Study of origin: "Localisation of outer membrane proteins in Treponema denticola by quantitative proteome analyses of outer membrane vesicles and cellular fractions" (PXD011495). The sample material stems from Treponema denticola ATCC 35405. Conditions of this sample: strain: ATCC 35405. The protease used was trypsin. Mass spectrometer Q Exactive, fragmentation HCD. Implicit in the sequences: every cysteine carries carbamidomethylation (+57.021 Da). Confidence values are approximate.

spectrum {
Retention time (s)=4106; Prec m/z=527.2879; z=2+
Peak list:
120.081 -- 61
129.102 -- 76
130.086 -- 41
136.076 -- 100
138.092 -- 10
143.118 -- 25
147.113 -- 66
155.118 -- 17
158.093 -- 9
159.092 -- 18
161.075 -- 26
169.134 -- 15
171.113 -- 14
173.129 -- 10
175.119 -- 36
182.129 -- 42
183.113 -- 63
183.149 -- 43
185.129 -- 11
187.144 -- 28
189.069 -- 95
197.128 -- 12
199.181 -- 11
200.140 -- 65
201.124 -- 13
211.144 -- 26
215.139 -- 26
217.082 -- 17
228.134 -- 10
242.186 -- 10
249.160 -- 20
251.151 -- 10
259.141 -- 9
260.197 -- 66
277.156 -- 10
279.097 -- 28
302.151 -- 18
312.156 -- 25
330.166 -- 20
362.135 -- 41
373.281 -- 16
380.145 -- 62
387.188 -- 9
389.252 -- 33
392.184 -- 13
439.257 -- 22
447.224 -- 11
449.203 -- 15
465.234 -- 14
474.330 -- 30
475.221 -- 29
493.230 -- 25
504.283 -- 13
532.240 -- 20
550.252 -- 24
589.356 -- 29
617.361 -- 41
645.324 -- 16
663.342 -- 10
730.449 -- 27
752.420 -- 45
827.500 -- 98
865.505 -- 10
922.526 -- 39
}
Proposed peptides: {"MGLYDTIIK": "99%"}
Modified residues: none
Formula: C48H80N10O14S
Bonds covered: 8 of 8
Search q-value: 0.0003
Protein: Alcohol dehydrogenase, iron-containing (TDE_1915, Q73LF0)
Position in protein: 45-53
Observed mass: 1052.561 Da
Order not fixed by the main ion series: none
Peaks accounted for: 129.102 [y(1)-H2O], 130.086 [y(1)-NH3], 136.076 [imm Y], 147.113 [y(1)], 161.075 [a(2)], 189.069 [b(2)], 242.186 [y(2)-H2O], 260.197 [y(2)], 302.151 [b(3)], 312.156 [int DTI-H2O], 330.166 [int DTI], 362.135 [int YDT-H2O], 373.281 [y(3)], 380.145 [int YDT], 392.184 [int LYD], 449.203 [int GLYD], 474.330 [y(4)], 493.230 [int LYDT], 589.356 [y(5)], 752.420 [y(6)], 865.505 [y(7)], 922.526 [y(8)]